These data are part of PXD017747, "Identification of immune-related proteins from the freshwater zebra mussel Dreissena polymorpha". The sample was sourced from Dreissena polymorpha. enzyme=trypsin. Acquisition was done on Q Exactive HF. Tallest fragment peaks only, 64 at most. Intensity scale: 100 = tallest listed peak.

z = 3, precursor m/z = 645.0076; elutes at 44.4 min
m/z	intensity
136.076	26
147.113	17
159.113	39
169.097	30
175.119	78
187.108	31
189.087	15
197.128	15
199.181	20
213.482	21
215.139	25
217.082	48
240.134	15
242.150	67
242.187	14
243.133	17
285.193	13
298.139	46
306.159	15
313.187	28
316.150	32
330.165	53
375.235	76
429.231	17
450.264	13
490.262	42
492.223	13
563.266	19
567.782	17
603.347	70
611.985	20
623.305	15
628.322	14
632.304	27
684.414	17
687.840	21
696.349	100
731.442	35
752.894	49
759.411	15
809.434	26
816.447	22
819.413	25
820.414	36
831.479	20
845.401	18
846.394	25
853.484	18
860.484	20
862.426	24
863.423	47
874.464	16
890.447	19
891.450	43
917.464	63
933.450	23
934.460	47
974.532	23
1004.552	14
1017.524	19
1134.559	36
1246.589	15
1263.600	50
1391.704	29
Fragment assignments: 175.12 y1, 375.24 y3, 490.26 y4, 603.35 y5, 731.44 y6, 860.48 y7, 974.53 y8, 1134.56 y9, 567.78 y9^2, 1263.60 y10, 632.30 y10^2, 1391.70 y11, 696.35 y11^2, 752.89 y12^2, 809.43 y13^2, 917.46 y15^2, 611.99 y15^3, 187.11 b2, 316.15 b3, 429.23 b4, 687.84 y11-17^2, 169.10 b2-18, 298.14 b3-18, 159.11 a2, 189.09 internal-SE-28, 215.14 internal-EL-28, 217.08 internal-SE, 242.19 internal-IK, 243.13 internal-EL, 330.17 internal-SEL
Best candidate: VSELIKEC[+57.0215]NEKLDSLR
Confidence: very high, 99%
Precursor error: +1.2 ppm | Intensity explained: 60% | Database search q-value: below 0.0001 | From protein: UspA domain-containing protein (DPMN_122414, A0A9D4GNI9) | Stretches of unproven order: S14-L15